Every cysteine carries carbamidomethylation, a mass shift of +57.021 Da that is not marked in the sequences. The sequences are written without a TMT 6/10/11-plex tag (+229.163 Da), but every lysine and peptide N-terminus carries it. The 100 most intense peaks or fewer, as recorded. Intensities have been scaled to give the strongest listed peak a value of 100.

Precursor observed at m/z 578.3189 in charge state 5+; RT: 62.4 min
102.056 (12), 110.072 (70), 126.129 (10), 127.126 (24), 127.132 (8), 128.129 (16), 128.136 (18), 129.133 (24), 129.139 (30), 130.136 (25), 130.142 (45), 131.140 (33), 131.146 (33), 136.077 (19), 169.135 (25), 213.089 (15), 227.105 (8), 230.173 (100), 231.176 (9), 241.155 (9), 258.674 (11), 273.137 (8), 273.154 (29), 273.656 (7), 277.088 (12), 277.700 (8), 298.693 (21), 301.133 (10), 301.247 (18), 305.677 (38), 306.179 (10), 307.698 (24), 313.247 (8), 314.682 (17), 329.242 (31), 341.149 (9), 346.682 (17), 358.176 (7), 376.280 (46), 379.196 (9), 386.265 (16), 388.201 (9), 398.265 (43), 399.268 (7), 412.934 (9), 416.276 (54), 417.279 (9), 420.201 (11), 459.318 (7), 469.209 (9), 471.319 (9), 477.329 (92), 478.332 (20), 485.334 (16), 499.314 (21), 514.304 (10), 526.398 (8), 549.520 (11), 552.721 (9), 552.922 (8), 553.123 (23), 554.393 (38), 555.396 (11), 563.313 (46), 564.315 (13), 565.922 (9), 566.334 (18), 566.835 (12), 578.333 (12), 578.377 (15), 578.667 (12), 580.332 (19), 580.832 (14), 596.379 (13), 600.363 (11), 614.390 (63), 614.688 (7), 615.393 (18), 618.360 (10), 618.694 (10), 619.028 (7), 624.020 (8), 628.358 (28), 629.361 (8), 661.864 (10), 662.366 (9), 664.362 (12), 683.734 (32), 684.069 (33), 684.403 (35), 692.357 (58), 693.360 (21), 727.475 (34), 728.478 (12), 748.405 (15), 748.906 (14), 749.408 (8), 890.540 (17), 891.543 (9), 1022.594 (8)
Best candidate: VSM(+15.99)EM(+15.99)PVKPENQHYLHTK
How sure: near certain, 99%
Calculated mass: 2886.5341 Da | Precursor error: +8.3 ppm | Order taken from the database: P6-V7, P9-Q12
Identified fragments:
y1 376.28
y2 477.33
y3 614.39
y3++ 307.70
y4 727.48
y5 890.54
y6++ 514.30
y10++ 748.41
y11+++ 618.36
y13+++ 683.73
b1 329.24
b2 416.28
b3 563.31
b4 692.36
y2-H2O 459.32
y3-H2O 596.38
y3-H2O++ 298.69
b2-H2O 398.27
b3-CH4SO 499.31
b4-CH4SO 628.36
a1 301.25
a4 664.36
PE internal 227.11
HY-CO internal 273.14
M(+15.99)E internal 277.09
HY internal 301.13
PEN internal 341.15
PENQ internal 469.21
PVK internal 554.39
immonium E 102.06
immonium H 110.07
immonium Y 136.08
intact tag 230.17
reporter ion 126.13
reporter ion 127.13
reporter ion 127.13
reporter ion 128.13
reporter ion 128.14
reporter ion 129.13
reporter ion 129.14
reporter ion 130.14
reporter ion 130.14
reporter ion 131.14
reporter ion 131.15
intact tag M+1 231.18
b2-H2O M+1 399.27
b2 M+1 417.28
y2 M+1 478.33
PVK internal M+1 555.40
b3 M+1 564.32
y3 M+1 615.39
y11+++ M+1 618.69
y11+++ M+2 619.03
b4-CH4SO M+1 629.36
y13+++ M+1 684.07
y13+++ M+2 684.40
b4 M+1 693.36
y4 M+1 728.48
y10++ M+1 748.91
y10++ M+2 749.41
y5 M+1 891.54

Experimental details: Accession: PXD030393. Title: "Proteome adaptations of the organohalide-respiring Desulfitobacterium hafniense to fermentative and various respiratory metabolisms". The specimen is from Desulfitobacterium hafniense DCB-2. Sample conditions: strain: DCB-2; material: cells; extract: OFF-Gel peptide fraction; fraction: 09. Enzymatic digestion was performed using trypsin. Precursors were fragmented using HCD; instrument: Orbitrap Fusion Lumos.